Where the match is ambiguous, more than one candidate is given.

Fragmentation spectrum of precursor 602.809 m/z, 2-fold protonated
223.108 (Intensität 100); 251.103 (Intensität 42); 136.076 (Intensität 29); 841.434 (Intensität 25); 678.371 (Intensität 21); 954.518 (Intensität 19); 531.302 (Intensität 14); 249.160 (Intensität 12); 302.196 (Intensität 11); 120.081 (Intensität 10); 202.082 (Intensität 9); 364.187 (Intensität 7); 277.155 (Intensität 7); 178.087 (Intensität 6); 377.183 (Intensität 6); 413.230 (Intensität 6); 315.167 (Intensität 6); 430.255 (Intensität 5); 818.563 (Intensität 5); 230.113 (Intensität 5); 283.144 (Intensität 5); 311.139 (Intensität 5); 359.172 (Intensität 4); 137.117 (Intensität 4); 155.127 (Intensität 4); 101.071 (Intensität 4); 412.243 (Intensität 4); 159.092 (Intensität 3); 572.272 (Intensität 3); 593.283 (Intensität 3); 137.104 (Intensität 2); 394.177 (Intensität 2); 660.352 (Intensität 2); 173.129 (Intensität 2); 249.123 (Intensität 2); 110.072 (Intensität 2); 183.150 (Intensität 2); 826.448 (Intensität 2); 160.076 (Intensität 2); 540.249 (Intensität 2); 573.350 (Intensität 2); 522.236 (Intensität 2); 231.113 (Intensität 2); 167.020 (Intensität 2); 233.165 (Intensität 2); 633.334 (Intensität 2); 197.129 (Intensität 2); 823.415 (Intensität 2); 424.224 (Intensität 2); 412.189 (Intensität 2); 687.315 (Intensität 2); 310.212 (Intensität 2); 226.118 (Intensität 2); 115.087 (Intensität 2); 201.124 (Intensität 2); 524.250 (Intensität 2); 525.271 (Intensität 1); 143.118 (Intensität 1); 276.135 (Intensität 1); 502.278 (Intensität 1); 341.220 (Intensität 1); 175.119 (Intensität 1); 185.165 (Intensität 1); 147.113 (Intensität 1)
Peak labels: 155.127 (y1 +K[+8.0142]), 302.196 (y2 +F), 430.255 (y3 +Q), 531.302 (y4 +T), 678.371 (y5 +F), 841.434 (y6 +Y), 954.518 (y7 +L), 251.103 (b2 +SY), 364.187 (b3 +L), 137.117 (y1-H2O), 412.243 (y3-H2O), 413.230 (y3-NH3), 223.108 (a2), 230.113 (internal-TQ), 231.113 (internal-FT-H2O), 249.123 (internal-FT), 249.160 (internal-YL-CO), 276.135 (internal-QF), 277.155 (internal-YL), 283.144 (internal-YF-CO), 311.139 (internal-YF), 359.172 (internal-FTQ-H2O), 377.183 (internal-FTQ), 394.177 (internal-YFT-H2O), 412.189 (internal-YFT), 424.224 (internal-LYF), 524.250 (internal-FTQF), 525.271 (internal-LYFT), 540.249 (internal-YFTQ), 101.071 (imm(Q)), 120.081 (imm(F)), 136.076 (imm(Y))
Top candidate: SYLYFTQFK[+8.0142]
Conf.: confident, 99%
PTMs: a heavy SILAC label on K9
Formula: C54[13C]6H81N9[15N]2O15
Theoretical neutral mass: 1203.6056 Da
Intensity explained: 82%
Bond coverage: 7 of 8
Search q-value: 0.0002

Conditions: Species: Homo sapiens. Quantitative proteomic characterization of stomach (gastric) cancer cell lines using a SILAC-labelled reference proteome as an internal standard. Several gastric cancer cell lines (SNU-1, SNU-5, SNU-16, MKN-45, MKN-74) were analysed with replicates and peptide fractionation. Sample details: strain: SNU-1; material: cells; health: stomach cancer; fraction: fraction 7. Enzymatic digestion was performed using trypsin. Setup: Q Exactive, HCD.